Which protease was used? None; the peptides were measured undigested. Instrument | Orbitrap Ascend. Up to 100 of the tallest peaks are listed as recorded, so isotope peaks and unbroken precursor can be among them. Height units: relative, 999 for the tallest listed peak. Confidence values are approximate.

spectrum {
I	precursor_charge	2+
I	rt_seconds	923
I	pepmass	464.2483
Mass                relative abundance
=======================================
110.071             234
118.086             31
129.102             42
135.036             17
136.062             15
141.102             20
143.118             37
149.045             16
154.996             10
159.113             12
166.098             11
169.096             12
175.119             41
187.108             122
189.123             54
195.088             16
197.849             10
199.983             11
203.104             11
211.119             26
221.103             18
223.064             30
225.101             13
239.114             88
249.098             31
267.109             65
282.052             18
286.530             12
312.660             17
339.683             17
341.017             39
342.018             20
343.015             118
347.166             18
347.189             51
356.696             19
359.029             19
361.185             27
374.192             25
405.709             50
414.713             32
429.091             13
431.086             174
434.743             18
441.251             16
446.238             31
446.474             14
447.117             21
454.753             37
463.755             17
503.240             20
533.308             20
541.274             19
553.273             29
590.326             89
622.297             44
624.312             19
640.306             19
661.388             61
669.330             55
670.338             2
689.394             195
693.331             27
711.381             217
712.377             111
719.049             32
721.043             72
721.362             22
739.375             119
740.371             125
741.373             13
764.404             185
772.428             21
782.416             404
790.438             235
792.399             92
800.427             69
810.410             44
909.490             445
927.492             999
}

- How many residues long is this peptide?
  Its length is 9 residues.

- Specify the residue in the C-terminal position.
  That is valine (V).

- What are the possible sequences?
  - HETKGSVAV (99%)

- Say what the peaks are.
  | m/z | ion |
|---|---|
| 110.071 | immonium H |
| 118.086 | y1 |
| 189.123 | y2 |
| 239.114 | a2 |
| 249.098 | b2-H2O |
| 267.109 | b2 |
| 361.185 | b7-H2O++ |
| 405.709 | b8++ |
| 553.273 | b5 |
| 622.297 | b6-H2O |
| 640.306 | b6 |
| 661.388 | y7 |
| 711.381 | a7 |
| 721.362 | b7-H2O |
| 739.375 | b7 |
| 772.428 | y8-H2O |
| 782.416 | a8 |
| 790.438 | y8 |
| 792.399 | b8-H2O |
| 810.410 | b8 |
| 927.492 | p |

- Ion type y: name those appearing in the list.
  y1, y2, y7 and y8.

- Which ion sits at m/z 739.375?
  m/z 739.375, ion b7, the first 7 residues (HETKGSV), charge 1+.